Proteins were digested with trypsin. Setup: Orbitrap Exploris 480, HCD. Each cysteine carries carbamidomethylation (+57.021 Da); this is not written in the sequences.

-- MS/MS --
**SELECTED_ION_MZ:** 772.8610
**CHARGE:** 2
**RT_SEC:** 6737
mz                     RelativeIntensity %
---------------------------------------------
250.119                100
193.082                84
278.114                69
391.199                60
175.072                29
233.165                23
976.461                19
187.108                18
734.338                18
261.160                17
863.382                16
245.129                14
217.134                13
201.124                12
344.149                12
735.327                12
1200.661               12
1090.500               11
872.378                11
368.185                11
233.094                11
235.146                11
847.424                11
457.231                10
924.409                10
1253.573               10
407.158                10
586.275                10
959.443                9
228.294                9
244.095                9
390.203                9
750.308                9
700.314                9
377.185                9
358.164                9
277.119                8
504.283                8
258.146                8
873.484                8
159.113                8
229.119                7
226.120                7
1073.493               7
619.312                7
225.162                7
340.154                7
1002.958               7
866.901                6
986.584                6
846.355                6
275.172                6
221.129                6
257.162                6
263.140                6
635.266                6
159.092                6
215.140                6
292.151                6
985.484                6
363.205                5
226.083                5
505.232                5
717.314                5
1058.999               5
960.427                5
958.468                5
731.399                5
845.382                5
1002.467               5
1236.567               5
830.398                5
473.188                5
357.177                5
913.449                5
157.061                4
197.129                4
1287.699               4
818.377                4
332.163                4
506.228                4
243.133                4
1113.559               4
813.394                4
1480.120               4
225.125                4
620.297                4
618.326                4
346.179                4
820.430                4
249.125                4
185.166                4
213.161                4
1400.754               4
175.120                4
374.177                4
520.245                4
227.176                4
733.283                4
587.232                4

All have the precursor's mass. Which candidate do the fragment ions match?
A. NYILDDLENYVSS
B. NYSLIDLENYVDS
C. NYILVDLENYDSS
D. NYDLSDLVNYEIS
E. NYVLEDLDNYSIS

NYILDDLENYVSS (A). Matching the b and y ions to the spectrum gives 11 for A, 1 for B, 4 for C, 2 for D and 5 for E.

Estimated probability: 99%
What each peak is: internal VS-CO 159.113; y2-H2O 175.072; internal VS 187.108; y2 193.082; internal LD-CO 201.124; internal LE-CO 215.140; internal LE-H2O 225.125; internal EN-H2O 226.083; internal IL 227.176; internal LD 229.119; internal YV-CO 235.146; internal LE 243.133; internal EN 244.095; a2 250.119; internal YV 263.140; b2 278.114; y3 292.151; internal DLE-H2O 340.154; internal LDD 344.149; internal LEN 357.177; internal DLE 358.164; a3 363.205; internal NYV 377.185; b3 391.199; internal ENY 407.158; internal ILDD 457.231; internal DDLE 473.188; b4 504.283; internal ENYV 506.228; internal LENY 520.245; b5 619.312; b6-NH3 717.314; b6 734.338; b7-NH3 830.398; b7 847.424; b8-NH3 959.443; b8 976.461; b9 1090.500; b10 1253.573